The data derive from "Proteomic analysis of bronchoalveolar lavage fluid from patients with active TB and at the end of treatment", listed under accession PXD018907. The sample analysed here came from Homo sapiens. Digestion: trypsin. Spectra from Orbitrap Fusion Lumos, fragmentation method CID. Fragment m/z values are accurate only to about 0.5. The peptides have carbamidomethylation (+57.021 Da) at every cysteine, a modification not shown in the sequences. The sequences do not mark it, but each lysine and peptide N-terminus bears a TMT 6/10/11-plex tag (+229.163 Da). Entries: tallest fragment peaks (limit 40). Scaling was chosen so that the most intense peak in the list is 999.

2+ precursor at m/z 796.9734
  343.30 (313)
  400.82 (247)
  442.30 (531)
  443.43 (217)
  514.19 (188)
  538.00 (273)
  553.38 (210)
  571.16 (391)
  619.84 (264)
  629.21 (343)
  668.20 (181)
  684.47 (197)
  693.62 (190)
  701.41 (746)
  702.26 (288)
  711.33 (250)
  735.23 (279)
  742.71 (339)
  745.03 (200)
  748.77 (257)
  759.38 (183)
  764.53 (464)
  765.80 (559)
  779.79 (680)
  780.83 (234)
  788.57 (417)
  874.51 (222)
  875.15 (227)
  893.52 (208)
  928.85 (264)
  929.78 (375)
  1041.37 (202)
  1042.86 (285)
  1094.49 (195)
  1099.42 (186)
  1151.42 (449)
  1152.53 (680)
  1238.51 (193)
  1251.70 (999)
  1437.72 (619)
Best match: IVGAMVQIITYR
Confidence: 99%
PTMs: only the fixed ones
Molecular formula: C70[13C]4H126N17[15N]O18S
Calculated mass: 1591.9323 Da
Mass error: -0.0 ppm
Share of listed intensity explained: 22%
Cleavages seen: 4 of 11
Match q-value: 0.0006
Protein match: Myeloperoxidase (MPO, P05164)
Protein positions: 449-460
Taxon: Homo sapiens
Order not shown by the fragments: A4-M5, V6-R12
Explained peaks:
- 1094.49: y9
- 1151.42: y10
- 343.30: b1
- 442.30: b2
- 701.41: b5
- 874.51: y7-18
- 443.43: b2+i
- 702.26: b5+i